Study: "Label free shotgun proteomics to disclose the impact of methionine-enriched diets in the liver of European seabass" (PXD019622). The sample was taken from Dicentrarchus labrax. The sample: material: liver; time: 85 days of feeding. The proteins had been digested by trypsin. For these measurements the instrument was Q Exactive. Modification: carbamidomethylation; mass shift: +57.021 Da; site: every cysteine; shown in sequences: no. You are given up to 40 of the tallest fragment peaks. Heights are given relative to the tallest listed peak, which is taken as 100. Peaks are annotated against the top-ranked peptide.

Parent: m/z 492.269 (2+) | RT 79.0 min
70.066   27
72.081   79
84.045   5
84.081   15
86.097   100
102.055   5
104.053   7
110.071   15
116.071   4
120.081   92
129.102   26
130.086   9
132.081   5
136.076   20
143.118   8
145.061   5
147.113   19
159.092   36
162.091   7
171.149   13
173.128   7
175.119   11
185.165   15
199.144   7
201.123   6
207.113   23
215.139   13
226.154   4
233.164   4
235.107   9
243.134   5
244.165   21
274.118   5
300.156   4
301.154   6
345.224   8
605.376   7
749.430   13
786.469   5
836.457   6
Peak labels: 86.097 -> imm(L/I); 120.081 -> imm(F); 145.061 -> internal-SG; 173.128 -> internal-SI-CO; 175.119 -> y1; 201.123 -> internal-SI; 207.113 -> a2; 235.107 -> b2; 274.118 -> b3-H2O; 345.224 -> y3; 605.376 -> y5; 749.430 -> y7; 836.457 -> y8
Proposed peptides:
  FSGSIFIGR, probability 99%
Theoretical neutral mass: 982.5236 Da
Explained intensity: 43%
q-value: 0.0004
Source protein: 5'-3' exoribonuclease 1 (xrn1, A0A8P4K9E8)
Observed mass: 982.523 Da
Stretches of unproven order: G3-S4, I5-F6, I7-G8